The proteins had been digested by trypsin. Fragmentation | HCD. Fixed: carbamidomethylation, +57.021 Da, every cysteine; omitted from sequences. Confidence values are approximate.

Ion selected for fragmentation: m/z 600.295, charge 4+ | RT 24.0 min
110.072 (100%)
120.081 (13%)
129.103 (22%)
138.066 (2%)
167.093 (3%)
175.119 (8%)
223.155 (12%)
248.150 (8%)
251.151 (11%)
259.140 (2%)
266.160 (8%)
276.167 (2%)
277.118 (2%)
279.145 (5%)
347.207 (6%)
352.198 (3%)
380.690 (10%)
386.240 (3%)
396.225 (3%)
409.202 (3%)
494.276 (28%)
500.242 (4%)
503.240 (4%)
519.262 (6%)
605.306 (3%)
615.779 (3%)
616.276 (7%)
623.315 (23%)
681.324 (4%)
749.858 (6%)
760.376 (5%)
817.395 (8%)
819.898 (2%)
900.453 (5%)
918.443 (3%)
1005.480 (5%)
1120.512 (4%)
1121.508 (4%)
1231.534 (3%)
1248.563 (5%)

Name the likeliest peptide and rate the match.
HKGSFETIHIQDSTGHEFATR 99%

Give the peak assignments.
110.07 H immonium, 120.08 F immonium, 175.12 y1, 223.16 IH-CO internal, 248.15 b2-H2O, 251.15 IH internal, 259.14 y2-NH3, 266.16 b2, 276.17 y2, 277.12 FE internal, 279.15 b5^2, 347.21 y3, 352.20 TIH internal, 380.69 y6^2, 409.20 y7^2, 494.28 y4, 500.24 y13^3, 503.24 y9^2, 519.26 b9^2, 605.31 y5-H2O, 615.78 y11-H2O^2, 616.28 y11-NH3^2, 623.32 y5, 681.32 y12^2, 749.86 y13^2, 760.38 y6, 817.40 y7, 819.90 b15^2, 900.45 b8, 918.44 y8, 1005.48 y9, 1120.51 y10, 1121.51 y10 M+1, 1231.53 y11-NH3, 1248.56 y11

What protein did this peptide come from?
Small ribosomal subunit protein eS4z (RPS4A, Q93VH9), residues 201 to 221; the same sequence is also encoded elsewhere (other genes: 8).

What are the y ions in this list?
y1, y2, y3, y4, y5, y6, y7, y8, y9, y10, y11, y12 and y13.

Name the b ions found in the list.
b2, b5, b8, b9 and b15.

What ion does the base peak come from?
The peak at m/z 110.072 comes from H immonium, that is, the immonium ion of histidine.